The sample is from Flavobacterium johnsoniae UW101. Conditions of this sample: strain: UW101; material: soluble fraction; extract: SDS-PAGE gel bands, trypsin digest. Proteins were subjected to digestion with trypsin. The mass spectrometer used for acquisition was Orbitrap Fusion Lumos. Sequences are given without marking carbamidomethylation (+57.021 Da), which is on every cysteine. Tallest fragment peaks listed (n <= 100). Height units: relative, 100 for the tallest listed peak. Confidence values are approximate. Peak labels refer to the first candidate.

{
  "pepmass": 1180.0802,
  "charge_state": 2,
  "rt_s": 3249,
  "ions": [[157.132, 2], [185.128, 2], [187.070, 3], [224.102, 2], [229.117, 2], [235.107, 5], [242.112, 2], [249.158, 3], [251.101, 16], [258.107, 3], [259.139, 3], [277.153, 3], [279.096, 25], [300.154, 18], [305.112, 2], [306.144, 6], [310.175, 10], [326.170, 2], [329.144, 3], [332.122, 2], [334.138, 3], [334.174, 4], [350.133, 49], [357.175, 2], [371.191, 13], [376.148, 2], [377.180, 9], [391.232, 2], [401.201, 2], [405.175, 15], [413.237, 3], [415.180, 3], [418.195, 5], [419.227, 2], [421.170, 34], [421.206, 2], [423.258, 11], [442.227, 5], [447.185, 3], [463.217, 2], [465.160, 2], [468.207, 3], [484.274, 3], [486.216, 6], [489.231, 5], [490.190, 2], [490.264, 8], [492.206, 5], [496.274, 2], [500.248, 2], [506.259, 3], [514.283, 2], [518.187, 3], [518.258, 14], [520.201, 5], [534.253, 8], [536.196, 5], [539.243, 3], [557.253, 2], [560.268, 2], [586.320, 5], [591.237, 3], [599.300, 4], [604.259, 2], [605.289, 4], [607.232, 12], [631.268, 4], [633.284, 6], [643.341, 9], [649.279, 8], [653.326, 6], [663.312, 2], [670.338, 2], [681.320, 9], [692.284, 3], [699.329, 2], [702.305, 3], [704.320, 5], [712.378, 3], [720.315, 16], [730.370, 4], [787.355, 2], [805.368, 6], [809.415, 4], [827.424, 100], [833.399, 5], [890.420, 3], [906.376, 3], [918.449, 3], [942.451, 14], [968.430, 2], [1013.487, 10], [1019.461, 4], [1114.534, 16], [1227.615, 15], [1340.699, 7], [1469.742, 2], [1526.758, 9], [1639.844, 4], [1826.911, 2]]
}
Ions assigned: y_2 (310.18); y_3 (423.26); y_4 (586.32); y_5 (643.34); y_6 (730.37); y_7 (827.42); y_8 (942.45); y_9 (1013.49); y_10 (1114.53); y_11 (1227.62); y_12 (1340.70); y_13 (1469.74); y_14 (1526.76); y_15 (1639.84); b_2 (279.10); b_3 (350.13); b_4 (421.17); b_5 (534.25); b_6 (649.28); b_7 (720.32); b_8 (833.40); b_9 (890.42); b_10 (1019.46); y_7-H2O (809.42); b_3-H2O (332.12); b_6-H2O (631.27); b_7-H2O (702.31); a_2 (251.10); a_5 (506.26); int(AI-CO) (157.13); int(AI) (185.13); int(DA) (187.07); int(PSG-H2O) (224.10); int(ID) (229.12); int(YA) (235.11); int(PSG) (242.11); int(YL-CO) (249.16); int(YL) (277.15); int(AID) (300.15); int(YAA) (306.14); int(GYL) (334.17); int(DALG) (357.18); int(AAID) (371.19); int(LTAD) (401.20); int(PSGY) (405.18); int(IDAL) (413.24); int(YAAI) (419.23); int(SGYL) (421.21); int(PSGYL) (518.26); int(PSGYLY) (681.32)
Top hit: DYAAIDALGEILTADPSGYLYK [firm, 99%]
Molecular formula: C108H163N23O36
Monoisotopic mass: 2358.1631 Da
Explained intensity: 74%
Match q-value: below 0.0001
From protein: Peptidase family M16 domain protein (Fjoh_2253, A5FHP1)
Species: Flavobacterium johnsoniae
Observed mass: 2358.146 Da
Stretches of unproven order: D1-Y2, Y21-K22